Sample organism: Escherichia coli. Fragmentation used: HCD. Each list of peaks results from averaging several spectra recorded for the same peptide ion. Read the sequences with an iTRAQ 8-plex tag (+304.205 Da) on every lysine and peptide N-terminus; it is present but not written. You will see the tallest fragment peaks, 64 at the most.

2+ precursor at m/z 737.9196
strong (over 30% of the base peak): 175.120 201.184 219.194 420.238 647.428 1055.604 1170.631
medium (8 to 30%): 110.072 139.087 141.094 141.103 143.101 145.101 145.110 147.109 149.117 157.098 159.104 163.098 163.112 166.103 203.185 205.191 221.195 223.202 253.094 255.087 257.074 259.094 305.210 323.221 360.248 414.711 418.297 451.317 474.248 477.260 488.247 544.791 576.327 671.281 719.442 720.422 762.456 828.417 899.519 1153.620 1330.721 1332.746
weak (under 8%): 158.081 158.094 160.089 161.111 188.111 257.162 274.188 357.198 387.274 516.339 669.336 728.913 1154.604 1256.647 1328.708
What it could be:
* N[Deamidated]GVHDFILVR (prob. 0.99)
Modifications: deamidation on N1
Explained intensity: 40%
Backbone bonds with an ion: 9 of 9
Protein match: Succinate dehydrogenase hydrophobic membrane anchor subunit (sdhD, P0AC44)
Residues: 11-20
Order taken from the database: none
Annotation:
175.120 → y1 +R
274.188 → y2 +V
387.274 → y3 +L
647.428 → y5 +FI
762.456 → y6 +D
899.519 → y7 +H
1055.604 → y9 +GV
420.238 → b1 +N[Deamidated]
477.260 → b2 +G
576.327 → b3 +V
828.417 → b5 +HD
414.711 → b5^2
488.247 → b6^2 +F
544.791 → b7^2 +I
158.094 → y1-NH3
257.162 → y2-NH3
728.913 → precursor-H2O^2
110.072 → imm(H)
305.210 → intact tag